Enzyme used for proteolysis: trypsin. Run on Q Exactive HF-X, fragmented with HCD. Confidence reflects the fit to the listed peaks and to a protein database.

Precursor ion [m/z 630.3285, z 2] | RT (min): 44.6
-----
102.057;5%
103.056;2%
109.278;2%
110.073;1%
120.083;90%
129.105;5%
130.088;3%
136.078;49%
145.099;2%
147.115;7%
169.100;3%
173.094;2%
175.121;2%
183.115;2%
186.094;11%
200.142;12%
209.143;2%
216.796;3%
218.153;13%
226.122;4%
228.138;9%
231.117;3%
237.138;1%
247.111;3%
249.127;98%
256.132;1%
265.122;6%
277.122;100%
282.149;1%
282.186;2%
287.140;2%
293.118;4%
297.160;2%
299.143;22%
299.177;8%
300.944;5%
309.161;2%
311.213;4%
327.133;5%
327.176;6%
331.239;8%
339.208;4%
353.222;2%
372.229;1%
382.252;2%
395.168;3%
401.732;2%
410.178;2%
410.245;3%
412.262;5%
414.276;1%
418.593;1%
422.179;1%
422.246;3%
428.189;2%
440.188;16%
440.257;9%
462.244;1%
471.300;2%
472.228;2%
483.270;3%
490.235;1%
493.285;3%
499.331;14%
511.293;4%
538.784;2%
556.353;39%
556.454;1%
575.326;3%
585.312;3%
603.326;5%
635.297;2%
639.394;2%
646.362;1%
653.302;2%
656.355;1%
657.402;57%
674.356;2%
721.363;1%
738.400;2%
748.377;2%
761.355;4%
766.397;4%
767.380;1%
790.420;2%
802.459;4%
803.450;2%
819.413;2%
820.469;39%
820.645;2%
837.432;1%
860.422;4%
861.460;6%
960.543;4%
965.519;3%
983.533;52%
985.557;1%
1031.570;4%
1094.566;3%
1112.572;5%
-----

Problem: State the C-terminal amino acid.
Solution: Lysine, written K.

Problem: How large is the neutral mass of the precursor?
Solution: Subtract 1.00728 from the m/z and multiply the result by 2: 1258.642 Da.

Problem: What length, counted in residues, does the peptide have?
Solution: Its length is 11 residues.

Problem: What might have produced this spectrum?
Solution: FEYYTGPAIAK
Assignment confidence: 99%
Alternative assignments: none

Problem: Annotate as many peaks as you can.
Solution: {"102.057": "immonium E", "120.083": "immonium F", "129.105": "y(1)-H2O", "130.088": "y(1)-NH3", "136.078": "immonium Y", "147.115": "y(1)", "169.100": "internal PA", "200.142": "y(2)-H2O", "218.153": "y(2)", "226.122": "internal GPA", "247.111": "internal YT-H2O", "249.127": "a(2)", "256.132": "internal TGP", "265.122": "internal YT", "277.122": "b(2)", "282.186": "internal PAI", "293.118": "internal EY", "331.239": "y(3)", "339.208": "internal GPAI", "353.222": "internal PAIA", "401.732": "y(8)-H2O++", "410.178": "internal YYT-H2O", "422.179": "b(3)-H2O", "428.189": "internal YYT", "440.188": "b(3)", "483.270": "y(9)-H2O++", "499.331": "y(5)", "556.353": "y(6)", "639.394": "y(7)-H2O", "657.402": "y(7)", "802.459": "y(8)-H2O", "820.469": "y(8)", "965.519": "y(9)-H2O", "983.533": "y(9)", "1094.566": "y(10)-H2O", "1112.572": "y(10)"}
Probable co-eluting peptide: NLAVASTMGPGLK [z=2] - b(2) 228.138, b(3) 299.177, y(4) 414.276, y(5) 471.300, y(8) 790.420, y(9) 861.460, y(11) 1031.570